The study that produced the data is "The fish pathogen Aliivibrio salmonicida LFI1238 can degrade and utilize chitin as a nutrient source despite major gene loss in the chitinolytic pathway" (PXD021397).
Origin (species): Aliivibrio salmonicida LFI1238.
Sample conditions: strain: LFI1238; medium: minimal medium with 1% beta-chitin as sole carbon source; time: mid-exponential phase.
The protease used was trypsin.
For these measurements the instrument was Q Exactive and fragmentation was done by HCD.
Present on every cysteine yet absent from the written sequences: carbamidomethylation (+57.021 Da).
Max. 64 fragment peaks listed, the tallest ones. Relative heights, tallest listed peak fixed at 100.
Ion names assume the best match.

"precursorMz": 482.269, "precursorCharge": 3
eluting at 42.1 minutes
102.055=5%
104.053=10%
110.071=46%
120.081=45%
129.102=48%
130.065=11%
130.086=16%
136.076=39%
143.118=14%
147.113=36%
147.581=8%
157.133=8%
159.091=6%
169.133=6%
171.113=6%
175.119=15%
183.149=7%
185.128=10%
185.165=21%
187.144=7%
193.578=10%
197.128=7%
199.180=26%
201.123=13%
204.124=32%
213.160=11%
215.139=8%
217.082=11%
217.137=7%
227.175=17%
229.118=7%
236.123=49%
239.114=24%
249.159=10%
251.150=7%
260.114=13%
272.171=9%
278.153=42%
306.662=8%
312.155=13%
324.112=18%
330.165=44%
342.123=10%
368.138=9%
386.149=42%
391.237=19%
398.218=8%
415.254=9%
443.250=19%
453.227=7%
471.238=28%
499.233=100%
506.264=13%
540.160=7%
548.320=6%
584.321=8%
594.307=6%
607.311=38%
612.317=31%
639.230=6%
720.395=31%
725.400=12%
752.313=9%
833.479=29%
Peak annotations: 147.113: y1 +K; 278.153: y2 +M; 391.237: y3 +I; 506.264: y4 +D; 607.311: y5 +T; 720.395: y6 +L; 833.479: y7 +L; 239.114: b2 +HT; 386.149: b3 +M[Oxidation]; 193.578: b3++; 499.233: b4 +I; 612.317: b5 +L; 306.662: b5++; 725.400: b6 +L; 584.321: b10++; 129.102: y1-H2O; 130.086: y1-NH3; 368.138: b3-H2O; 548.320: b5-CH4SO; 594.307: b5-H2O; 471.238: a4; 187.144: internal-LT-CO; 197.128: internal-LT-H2O; 199.180: internal-IL-CO; 201.123: internal-DI-CO; 215.139: internal-LT; 217.082: internal-TD; 227.175: internal-IL; 229.118: internal-DI; 312.155: internal-LTD-H2O; 330.165: internal-LTD; 443.250: internal-LLTD; 104.053: immonium M; 110.071: immonium H
Sequence: HTM[Oxidation]ILLLTDIMK
Probability correct: 0.99
Modifications: oxidation on M3; Intensity explained: 65%; Taxon: Aliivibrio salmonicida; Measured neutral mass: 1443.785 Da; Residues the ladder does not order: H1-T2